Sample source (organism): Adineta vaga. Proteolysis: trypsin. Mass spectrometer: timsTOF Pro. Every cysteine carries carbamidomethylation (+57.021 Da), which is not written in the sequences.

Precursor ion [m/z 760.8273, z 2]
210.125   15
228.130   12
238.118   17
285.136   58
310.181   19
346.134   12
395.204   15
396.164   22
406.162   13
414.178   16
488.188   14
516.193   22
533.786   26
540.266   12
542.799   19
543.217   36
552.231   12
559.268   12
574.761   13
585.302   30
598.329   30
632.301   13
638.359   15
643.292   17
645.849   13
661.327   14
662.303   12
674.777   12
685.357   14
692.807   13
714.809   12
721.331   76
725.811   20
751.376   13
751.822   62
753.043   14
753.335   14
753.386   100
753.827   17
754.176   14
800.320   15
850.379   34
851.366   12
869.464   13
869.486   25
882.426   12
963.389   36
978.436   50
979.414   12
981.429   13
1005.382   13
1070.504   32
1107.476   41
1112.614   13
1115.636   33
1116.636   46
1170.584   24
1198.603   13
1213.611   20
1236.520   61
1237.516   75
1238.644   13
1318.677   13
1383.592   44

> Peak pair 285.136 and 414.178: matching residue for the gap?
The separation is 129.042, consistent with glutamate (E) at residue mass 129.043.

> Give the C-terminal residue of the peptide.
Arginine [R].

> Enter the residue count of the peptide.
It contains 11 residues.

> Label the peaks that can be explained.
285.136: b2; 395.204: y3; 396.164: b3-18; 406.162: int(FEE); 414.178: b3; 516.193: int(EEQE); 543.217: b4; 721.331: y5; 751.822: precursor-18^2; 800.320: b6; 850.379: y6; 963.389: b7; 978.436: y7; 1107.476: y8; 1236.520: y9; 1237.516: y9 iso1; 1383.592: y10

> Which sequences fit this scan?
HFEEQEYYYGR (0.99)